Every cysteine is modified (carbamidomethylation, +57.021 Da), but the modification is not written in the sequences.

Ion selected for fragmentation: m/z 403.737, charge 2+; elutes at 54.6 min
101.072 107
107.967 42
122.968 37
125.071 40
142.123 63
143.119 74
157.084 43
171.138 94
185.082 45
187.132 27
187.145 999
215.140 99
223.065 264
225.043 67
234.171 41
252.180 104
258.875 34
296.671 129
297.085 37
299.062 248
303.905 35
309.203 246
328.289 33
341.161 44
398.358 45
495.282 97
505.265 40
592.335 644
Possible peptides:
#1 TLPWGPK[Label:13C(6)15N(2)] | 98%
Theoretical neutral mass: 805.4578 Da | Protein match: Vigilin (HDLBP, Q00341) | Residues: 1261-1267 | Taxon: Homo sapiens | Neutral mass: 805.459 Da | Residues whose order the peaks leave open: T1-L2, P6-K7
Explained peaks: [(252.18, "y2+"), (309.20, "y3+"), (495.28, "y4+"), (592.34, "y5+"), (296.67, "y5++"), (215.14, "b2+"), (234.17, "y2-H2O+"), (187.15, "a2+"), (341.16, "int(PWG)")]

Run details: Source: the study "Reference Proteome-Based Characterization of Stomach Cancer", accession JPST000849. Biological source: Homo sapiens. Conditions of this sample: strain: SNU-5; material: cells; health: stomach cancer; fraction: fraction 7. Digestion of the proteins employed trypsin. For these measurements the instrument was Q Exactive and fragmentation was done by HCD.